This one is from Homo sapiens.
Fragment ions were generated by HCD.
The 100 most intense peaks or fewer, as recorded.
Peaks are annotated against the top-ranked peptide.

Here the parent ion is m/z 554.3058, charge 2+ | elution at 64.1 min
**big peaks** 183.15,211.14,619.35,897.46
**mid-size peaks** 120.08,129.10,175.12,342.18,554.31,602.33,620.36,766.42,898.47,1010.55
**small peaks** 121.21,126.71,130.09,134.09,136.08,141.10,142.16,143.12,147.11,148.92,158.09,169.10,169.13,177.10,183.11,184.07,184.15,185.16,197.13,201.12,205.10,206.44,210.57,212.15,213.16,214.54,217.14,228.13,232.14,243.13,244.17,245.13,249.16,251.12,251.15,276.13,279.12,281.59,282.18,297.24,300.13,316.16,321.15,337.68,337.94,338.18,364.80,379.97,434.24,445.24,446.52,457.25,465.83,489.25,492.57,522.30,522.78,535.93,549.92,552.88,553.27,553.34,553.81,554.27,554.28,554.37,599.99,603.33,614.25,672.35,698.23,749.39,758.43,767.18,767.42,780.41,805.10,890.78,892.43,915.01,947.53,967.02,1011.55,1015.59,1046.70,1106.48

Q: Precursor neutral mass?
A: Taking the proton mass 1.00728 off the m/z and then multiplying by 2 gives 1106.597 Da.

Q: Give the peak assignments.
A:
175.12 y1 +R
338.18 y2 +Y
522.30 y4 +AL
619.35 y5 +P
766.42 y6 +F
897.46 y7 +M
1010.55 y8 +I
211.14 b2 +PI
342.18 b3 +M
489.25 b4 +F
158.09 y1-NH3
321.15 y2-NH3
434.24 y3-NH3
602.33 y5-NH3
749.39 y6-NH3
183.15 a2
141.10 PA-CO internal
169.10 PA internal
245.13 FP internal
251.12 MF-CO internal
279.12 MF internal
282.18 PAL internal
316.16 FPA internal
445.24 PALY internal
120.08 immonium F
136.08 immonium Y
184.15 a2 M+1
212.15 b2 M+1
603.33 y5-NH3 M+1
620.36 y5 M+1
767.42 y6 M+1
898.47 y7 M+1
1011.55 y8 M+1

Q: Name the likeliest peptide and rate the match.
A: PIMFPALYR
Estimated probability: 99%